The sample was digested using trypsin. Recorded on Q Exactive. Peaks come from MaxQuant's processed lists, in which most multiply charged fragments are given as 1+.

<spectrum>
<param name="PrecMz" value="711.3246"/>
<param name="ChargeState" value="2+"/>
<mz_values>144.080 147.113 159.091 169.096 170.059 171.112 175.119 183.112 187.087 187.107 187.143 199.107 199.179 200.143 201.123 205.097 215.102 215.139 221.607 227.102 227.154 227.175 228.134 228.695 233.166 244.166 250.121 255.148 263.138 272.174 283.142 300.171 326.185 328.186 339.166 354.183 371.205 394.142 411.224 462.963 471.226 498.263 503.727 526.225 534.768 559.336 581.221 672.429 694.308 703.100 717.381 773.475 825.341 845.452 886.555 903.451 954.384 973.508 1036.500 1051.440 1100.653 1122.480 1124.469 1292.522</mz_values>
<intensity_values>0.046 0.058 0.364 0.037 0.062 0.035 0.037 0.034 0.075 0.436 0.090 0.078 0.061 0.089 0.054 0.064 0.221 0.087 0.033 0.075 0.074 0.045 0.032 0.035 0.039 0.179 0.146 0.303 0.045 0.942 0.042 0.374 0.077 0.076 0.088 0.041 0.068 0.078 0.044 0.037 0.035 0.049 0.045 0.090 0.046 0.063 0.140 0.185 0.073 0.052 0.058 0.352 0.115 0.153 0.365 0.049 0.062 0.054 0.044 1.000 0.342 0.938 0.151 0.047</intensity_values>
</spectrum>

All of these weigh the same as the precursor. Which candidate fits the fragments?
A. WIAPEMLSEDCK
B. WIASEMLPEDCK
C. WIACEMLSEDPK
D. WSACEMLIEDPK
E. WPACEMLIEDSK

The peptide is WIAPEMLSEDCK (A). Match counts for b and y ions: 11 for A, 7 for B, 7 for C, 3 for D and 1 for E.

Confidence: 0.99
Assignments:
m/z 1051.440: y9
m/z 272.174: a2
m/z 1122.480: y10
m/z 300.171: b2
m/z 159.091: immonium W
m/z 250.121: y2
m/z 581.221: y5
m/z 825.341: y7
m/z 526.225: y9^2
m/z 199.107: int. PE-CO
m/z 227.102: int. PE
m/z 694.308: y6
m/z 371.205: b3
m/z 954.384: y8
m/z 147.113: y1
m/z 201.123: int. LS
m/z 411.224: int. IAPE
m/z 169.096: int. AP
m/z 471.226: int. PEML
m/z 183.112: int. LS-H2O